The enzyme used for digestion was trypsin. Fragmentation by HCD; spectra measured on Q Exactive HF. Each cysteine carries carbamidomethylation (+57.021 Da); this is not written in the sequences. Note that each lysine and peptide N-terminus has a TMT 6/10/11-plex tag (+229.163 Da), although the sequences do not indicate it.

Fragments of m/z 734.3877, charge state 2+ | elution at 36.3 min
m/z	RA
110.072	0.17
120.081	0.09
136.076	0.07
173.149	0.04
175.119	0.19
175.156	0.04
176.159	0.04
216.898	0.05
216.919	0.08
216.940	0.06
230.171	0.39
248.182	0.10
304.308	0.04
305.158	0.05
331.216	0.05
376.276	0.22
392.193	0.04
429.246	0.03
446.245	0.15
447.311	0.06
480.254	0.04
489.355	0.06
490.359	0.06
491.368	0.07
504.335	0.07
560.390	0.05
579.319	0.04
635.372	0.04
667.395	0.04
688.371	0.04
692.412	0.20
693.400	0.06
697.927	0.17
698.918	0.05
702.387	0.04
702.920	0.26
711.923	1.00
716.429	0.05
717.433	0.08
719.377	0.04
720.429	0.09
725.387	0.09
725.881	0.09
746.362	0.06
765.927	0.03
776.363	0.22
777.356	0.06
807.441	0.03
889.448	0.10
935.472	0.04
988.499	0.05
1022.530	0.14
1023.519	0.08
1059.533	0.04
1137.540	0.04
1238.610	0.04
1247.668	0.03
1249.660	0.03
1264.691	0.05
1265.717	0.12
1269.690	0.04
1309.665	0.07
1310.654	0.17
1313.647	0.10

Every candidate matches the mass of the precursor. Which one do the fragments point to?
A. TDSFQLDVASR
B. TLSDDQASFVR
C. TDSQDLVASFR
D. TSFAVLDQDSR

Choice C (TDSQDLVASFR).

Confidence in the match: 99%
Peak assignments:
ion	m/z
F immonium	120.081
y1	175.119
cleaved tag	230.171
y2-NH3	305.158
b1	331.216
y3-NH3	392.193
b2	446.245
y4	480.254
y5	579.319
y6	692.412
prec-H2O 2+	725.387
prec-NH3 2+	725.881
b5	776.363
y7	807.441
b6	889.448
b7	988.499
y9	1022.530
b8	1059.533
y10	1137.540